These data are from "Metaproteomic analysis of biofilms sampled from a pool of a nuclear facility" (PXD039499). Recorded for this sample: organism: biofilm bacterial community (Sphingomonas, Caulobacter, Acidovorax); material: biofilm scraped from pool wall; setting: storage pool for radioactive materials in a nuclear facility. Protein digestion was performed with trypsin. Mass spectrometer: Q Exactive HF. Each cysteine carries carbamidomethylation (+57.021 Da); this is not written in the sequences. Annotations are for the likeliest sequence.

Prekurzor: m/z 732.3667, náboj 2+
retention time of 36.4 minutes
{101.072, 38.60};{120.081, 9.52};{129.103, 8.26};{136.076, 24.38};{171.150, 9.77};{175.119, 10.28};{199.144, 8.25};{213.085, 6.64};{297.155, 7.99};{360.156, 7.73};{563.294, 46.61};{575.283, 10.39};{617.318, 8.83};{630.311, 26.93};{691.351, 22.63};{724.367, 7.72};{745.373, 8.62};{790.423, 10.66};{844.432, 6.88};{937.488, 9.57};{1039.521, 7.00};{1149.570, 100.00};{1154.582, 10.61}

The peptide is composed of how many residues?
Peptide length = 12 residues.

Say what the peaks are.
m/z 175.119: y1 +R
m/z 563.294: y4 +PYQ
m/z 691.351: y5 +Q
m/z 790.423: y6 +V
m/z 937.488: y7 +F
m/z 1149.570: y9 +PD
m/z 575.283: y9 2+
m/z 630.311: y10-H2O 2+
m/z 297.155: b3-H2O
m/z 213.085: internal PD
m/z 360.156: internal PDF
m/z 101.072: imm Q
m/z 120.081: imm F
m/z 136.076: imm Y

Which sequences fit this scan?
VSQPDFVQPYQR (prob. 0.99)

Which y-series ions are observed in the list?
y1, y4, y5, y6, y7 and y9.